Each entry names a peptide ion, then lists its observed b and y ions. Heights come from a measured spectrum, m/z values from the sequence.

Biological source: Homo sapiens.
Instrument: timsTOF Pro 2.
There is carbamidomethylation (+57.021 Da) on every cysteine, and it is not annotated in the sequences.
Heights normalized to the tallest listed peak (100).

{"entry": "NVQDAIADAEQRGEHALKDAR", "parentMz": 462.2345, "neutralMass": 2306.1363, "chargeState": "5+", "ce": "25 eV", "mz_array": [673.399, 457.204, 740.884, 405.733, 602.362, 996.522, 528.241, 246.156, 342.177, 361.183, 705.366, 798.398, 833.916, 489.278, 810.458, 641.325, 640.845], "intensity_array": [100, 69, 59, 58, 49, 48, 44, 43, 38, 35, 30, 30, 29, 22, 21, 14, 7], "ion": ["y6", "b4", "y13^2+", "y7^2+", "y5", "y9", "b5", "y2", "b3", "y3", "y12^2+", "y14^2+", "y15^2+", "y4", "y7", "b6", "y11^2+"]}

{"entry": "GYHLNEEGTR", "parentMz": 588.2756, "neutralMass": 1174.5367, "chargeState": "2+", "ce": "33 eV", "mz_array": [818.400, 358.151, 705.316, 955.459, 843.363, 591.273, 333.188, 900.385, 471.235, 585.278, 462.231, 714.321, 276.167], "intensity_array": [100, 65, 65, 49, 43, 36, 32, 31, 28, 26, 22, 13, 12], "ion": ["y7", "b3", "y6", "y8", "b7", "y5", "y3", "b8", "b4", "b5", "y4", "b6", "y2"]}

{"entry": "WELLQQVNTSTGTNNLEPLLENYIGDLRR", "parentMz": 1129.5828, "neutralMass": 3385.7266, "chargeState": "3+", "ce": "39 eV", "mz_array": [1112.573, 1359.196, 1295.167, 897.483, 624.838, 1536.310, 1015.537, 1044.048, 1245.633, 798.414, 670.356, 729.907, 1479.768, 429.213, 1138.088, 681.380, 1011.526], "intensity_array": [100, 93, 92, 87, 85, 84, 81, 80, 74, 67, 64, 63, 53, 52, 46, 42, 11], "ion": ["b9", "y24^2+", "y23^2+", "b7", "y10^2+", "y27^2+", "y17^2+", "y18^2+", "y22^2+", "b6", "b5", "y12^2+", "y26^2+", "b3", "y20^2+", "y11^2+", "b8"]}

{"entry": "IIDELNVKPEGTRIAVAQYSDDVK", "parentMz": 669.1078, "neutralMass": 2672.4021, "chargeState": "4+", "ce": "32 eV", "mz_array": [1045.547, 874.944, 246.181, 938.992, 826.418, 925.426, 988.526, 797.440, 726.330, 698.372, 471.245], "intensity_array": [100, 93, 83, 71, 67, 61, 55, 54, 33, 30, 28], "ion": ["y19^2+", "y16^2+", "y2", "y17^2+", "y15^2+", "y8", "y18^2+", "b7", "y6", "b6", "b4"]}

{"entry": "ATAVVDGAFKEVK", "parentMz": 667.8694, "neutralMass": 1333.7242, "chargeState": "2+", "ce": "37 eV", "mz_array": [992.541, 893.473, 778.446, 244.129, 1089.557, 246.181, 343.198, 442.266, 1188.626, 650.387, 1091.609, 721.424, 375.224, 503.319, 1263.694, 1162.647], "intensity_array": [100, 88, 68, 58, 56, 42, 41, 40, 30, 28, 28, 27, 26, 24, 22, 14], "ion": ["y9", "y8", "y7", "b3", "b11", "y2", "b4", "b5", "b12", "y5", "y10", "y6", "y3", "y4", "y12", "y11"]}

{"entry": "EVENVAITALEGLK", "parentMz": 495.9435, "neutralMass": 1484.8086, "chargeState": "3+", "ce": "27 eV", "mz_array": [559.345, 731.430, 915.551, 472.204, 571.272, 446.261, 642.309, 317.218, 630.382, 755.393, 844.514], "intensity_array": [100, 83, 70, 39, 39, 30, 23, 19, 19, 19, 17], "ion": ["y5", "y7", "y9", "b4", "b5", "y4", "b6", "y3", "y6", "b7", "y8"]}